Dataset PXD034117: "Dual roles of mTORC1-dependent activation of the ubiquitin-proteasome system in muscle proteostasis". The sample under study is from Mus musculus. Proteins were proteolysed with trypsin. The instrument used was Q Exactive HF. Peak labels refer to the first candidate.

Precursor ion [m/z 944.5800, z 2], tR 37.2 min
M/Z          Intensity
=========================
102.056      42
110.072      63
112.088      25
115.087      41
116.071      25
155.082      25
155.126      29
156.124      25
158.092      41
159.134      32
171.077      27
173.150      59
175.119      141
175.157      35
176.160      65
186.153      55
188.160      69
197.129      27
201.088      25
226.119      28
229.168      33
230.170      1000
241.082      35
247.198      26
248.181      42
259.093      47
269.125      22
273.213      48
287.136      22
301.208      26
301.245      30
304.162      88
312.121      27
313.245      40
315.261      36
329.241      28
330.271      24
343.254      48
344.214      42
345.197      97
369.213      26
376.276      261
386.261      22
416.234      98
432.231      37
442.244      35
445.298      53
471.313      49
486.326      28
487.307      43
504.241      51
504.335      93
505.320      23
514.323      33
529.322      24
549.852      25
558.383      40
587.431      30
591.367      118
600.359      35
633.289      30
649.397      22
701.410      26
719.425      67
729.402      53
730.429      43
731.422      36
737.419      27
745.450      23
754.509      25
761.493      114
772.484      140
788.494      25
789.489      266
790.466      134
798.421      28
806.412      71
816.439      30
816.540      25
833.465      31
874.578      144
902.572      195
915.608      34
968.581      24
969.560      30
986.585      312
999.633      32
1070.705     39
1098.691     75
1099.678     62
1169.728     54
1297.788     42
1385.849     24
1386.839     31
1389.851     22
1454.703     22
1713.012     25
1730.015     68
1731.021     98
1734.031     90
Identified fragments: 376.276: y(1), 504.335: y(2), 591.367: y(3), 719.425: y(4), 790.466: y(5), 986.585: y(7), 1099.678: y(8), 772.484: y(10)++, 345.197: b(1), 432.231: b(2), 789.489: b(3), 902.572: b(4), 999.633: b(5), 1098.691: b(6), 549.852: b(6)++, 1169.728: b(7), 1297.788: b(8), 649.397: b(8)++, 486.326: y(2)-H2O, 487.307: y(2)-NH3, 701.410: y(4)-H2O, 968.581: y(7)-H2O, 969.560: y(7)-NH3, 761.493: a(3), 874.578: a(4), 1070.705: a(6), 269.125: int AQS-H2O, 287.136: int AQS, 558.383: int SK(tmt)L, 230.170: cleaved tag
Rank 1: (tmt)-DSK(tmt)LPVAQSQK(tmt) (0.99)
Mods: a TMT 6/10/11-plex tag on the N-terminus, a TMT 6/10/11-plex tag on K3 and a TMT 6/10/11-plex tag on K11
Elemental formula: C75[13C]12H149N18[15N]3O24
Precursor error: +3.0 ppm
Intensity explained: 56%
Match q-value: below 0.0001
Protein's organism: Mus musculus
Neutral mass: 1887.145 Da